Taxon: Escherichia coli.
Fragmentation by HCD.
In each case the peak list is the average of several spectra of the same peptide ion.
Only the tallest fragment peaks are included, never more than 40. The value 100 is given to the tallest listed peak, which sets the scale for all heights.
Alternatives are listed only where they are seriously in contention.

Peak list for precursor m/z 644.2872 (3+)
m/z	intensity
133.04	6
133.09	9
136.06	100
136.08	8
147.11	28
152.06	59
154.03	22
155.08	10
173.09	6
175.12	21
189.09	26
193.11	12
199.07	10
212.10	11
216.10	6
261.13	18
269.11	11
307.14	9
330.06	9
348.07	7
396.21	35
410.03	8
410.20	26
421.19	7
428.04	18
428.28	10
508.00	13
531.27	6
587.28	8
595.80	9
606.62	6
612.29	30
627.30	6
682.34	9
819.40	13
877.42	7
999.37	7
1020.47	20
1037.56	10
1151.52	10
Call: GAGRPGWHIEC[Carbamidomethyl]SAMNC[Carbamidomethyl]K (0.90)
Chemical formula: C79H123N27O24S3
Monoisotopic mass: 1929.8396 Da
Share of listed intensity explained: 17%
Backbone bonds with an ion: 7 of 16
Protein: Cysteine--tRNA ligase (cysS, P21888)
Location: 199-215
Organism: Escherichia coli
Annotation: Imm-C(cam) at 133.04, y1 at 147.11, y2 at 307.14, b8++ at 410.20, y3 at 421.19, b10++ at 531.27, b7 at 682.34, b8 at 819.40, y8 at 999.37